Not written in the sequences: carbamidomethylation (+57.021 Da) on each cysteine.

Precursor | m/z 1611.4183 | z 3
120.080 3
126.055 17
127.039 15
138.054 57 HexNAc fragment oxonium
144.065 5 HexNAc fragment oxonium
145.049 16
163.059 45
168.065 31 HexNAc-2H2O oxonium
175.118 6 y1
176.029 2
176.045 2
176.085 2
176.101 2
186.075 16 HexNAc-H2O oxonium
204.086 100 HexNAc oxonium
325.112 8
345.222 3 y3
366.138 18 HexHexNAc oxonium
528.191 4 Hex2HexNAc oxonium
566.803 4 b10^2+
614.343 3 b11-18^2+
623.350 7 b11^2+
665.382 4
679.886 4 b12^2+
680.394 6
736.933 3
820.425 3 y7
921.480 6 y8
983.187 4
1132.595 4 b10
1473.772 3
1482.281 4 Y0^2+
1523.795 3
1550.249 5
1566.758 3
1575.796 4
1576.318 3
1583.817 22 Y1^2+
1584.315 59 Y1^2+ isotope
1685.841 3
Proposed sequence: LSLHRPALEDLLLGSEANLTCTLTGLR plus an N-glycan near 1867 Da; its composition is open, taking the precursor as the M+2 isotope peak
Probability: 90%

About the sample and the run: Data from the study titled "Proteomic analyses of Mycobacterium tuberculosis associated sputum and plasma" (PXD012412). Organisms in this study: Mycobacterium tuberculosis and Homo sapiens. Recorded for this sample: extract: FASP tryptic digest. Digestion: trypsin. Setup: Q Exactive, HCD.